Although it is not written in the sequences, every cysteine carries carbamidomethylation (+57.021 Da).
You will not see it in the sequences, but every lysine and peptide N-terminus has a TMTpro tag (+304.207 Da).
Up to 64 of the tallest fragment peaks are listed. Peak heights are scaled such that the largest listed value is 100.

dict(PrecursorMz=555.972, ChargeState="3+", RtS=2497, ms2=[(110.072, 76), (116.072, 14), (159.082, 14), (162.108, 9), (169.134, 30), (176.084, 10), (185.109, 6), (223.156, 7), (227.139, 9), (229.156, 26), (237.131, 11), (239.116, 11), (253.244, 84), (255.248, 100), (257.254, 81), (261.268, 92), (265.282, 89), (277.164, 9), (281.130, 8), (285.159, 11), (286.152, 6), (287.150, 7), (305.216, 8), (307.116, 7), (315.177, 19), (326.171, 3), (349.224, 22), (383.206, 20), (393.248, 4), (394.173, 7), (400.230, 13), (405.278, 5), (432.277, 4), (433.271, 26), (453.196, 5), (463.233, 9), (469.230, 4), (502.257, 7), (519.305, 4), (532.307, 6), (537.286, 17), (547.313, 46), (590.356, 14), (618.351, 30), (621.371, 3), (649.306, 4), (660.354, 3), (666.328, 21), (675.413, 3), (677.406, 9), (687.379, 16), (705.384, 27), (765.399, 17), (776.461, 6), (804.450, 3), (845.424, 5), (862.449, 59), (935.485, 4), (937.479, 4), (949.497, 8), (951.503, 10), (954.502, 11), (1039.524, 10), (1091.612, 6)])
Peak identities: immonium H 110.072, y7 862.449, b2 547.313, b3 618.351, b4 705.384, b1 433.271, y5 666.328, y6 2+ 383.206, y6 765.399, y4 537.286, a3 590.356, y3 400.230, y2-NH3 286.152, y7-NH3 845.424, a1 405.278, y5-NH3 649.306, internal-PVE 326.171, b5 804.450
Possible sequences:
1) QNASVPVEHPQR (confidence 99%)
Modifications: only the fixed ones; Molecular formula: C65[13C]7H117N21[15N]2O22; Calculated mass: 1664.8919 Da; Matched intensity: 32%; Order not fixed by the main ion series: P10-R12

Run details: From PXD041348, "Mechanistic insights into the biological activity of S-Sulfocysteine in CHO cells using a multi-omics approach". The material is from Cricetulus griseus. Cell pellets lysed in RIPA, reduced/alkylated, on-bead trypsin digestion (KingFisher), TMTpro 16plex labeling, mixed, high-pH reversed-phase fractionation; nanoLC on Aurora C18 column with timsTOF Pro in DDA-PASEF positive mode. Sample details: run type: fraction series; strain: CHO-K1 GS; material: cells; extract: tryptic peptides, high pH reversed-phase fraction; fraction: fraction 2. The digesting enzyme was trypsin. The mass spectrometer was timsTOF Pro.